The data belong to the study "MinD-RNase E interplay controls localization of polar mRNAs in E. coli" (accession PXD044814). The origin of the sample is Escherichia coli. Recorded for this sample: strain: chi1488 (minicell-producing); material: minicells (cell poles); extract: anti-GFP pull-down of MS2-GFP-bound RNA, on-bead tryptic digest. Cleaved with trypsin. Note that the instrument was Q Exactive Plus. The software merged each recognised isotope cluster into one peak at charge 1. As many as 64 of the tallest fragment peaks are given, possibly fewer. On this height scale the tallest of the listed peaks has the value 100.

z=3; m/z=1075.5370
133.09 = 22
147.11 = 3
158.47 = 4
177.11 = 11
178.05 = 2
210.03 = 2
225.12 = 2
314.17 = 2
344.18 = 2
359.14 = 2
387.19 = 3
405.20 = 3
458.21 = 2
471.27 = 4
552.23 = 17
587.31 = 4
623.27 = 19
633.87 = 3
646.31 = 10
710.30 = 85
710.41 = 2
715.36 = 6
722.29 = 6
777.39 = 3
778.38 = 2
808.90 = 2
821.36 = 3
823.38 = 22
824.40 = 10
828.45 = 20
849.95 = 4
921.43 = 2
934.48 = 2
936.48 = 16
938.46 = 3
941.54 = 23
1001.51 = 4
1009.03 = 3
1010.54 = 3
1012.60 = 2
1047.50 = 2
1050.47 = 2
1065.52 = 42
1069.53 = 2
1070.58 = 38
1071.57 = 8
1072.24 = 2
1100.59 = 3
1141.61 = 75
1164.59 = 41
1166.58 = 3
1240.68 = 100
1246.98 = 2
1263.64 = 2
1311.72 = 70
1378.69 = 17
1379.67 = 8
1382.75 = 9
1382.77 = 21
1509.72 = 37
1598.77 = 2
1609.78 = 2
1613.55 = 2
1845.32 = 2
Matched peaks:
147.11 y1
225.12 b2-18
314.17 IEA internal
344.18 b3
387.19 y3-18
405.20 y3
471.27 b8^2
552.23 y4
587.31 b5
623.27 y5
710.30 y6
715.36 b6
808.90 b15^2
823.38 y7
828.45 b7
849.95 b16-17^2
936.48 y8
941.54 b8
1047.50 y9-18
1065.52 y9
1069.53 parent-18^3
1070.58 b9
1100.59 y10-64
1141.61 b10
1164.59 y10
1240.68 b11
1263.64 y11
1311.72 b12
1378.69 y12
1382.75 b13
1509.72 y13
Rank 1: [Acetyl]-SITKDQIIEAVAAM[Oxidation]SVMDVVELISAM[Oxidation]EEK (0.98)
Formula: C137H234N32O50S3
Calculated mass: 3223.5914 Da
Cleavages seen: 23 of 28
From protein: Large ribosomal subunit protein bL12 (rplL, P0A7K4)
Organism: Escherichia coli